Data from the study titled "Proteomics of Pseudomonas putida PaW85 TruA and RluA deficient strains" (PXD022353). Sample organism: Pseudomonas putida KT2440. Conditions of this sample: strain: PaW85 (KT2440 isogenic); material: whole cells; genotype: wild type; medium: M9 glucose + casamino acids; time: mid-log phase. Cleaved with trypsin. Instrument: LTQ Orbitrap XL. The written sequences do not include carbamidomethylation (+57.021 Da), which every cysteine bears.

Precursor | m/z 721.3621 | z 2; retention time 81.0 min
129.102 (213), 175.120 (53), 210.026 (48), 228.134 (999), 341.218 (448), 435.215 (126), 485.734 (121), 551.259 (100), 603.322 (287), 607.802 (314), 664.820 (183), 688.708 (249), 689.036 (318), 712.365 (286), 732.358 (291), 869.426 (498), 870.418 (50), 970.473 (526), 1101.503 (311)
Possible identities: {"LNLMTHESNVAGR": "99%"}
Molecular formula: C59H100N20O20S
Monoisotopic mass: 1440.7143 Da
Mass error: -3.3 ppm
Explained intensity: 84%
Backbone bonds with an ion: 8 of 12
Precursor neutral mass: 1440.710 Da
Residues the ladder does not order: S8-G12
Fragment matches:
175.12,y1
228.13,b2
341.22,b3
435.22,y8++
485.73,y9++
551.26,y10++
603.32,y6
607.80,y11++
664.82,y12++
712.37,p-H2O++
732.36,y7
869.43,y8
970.47,y9
1101.50,y10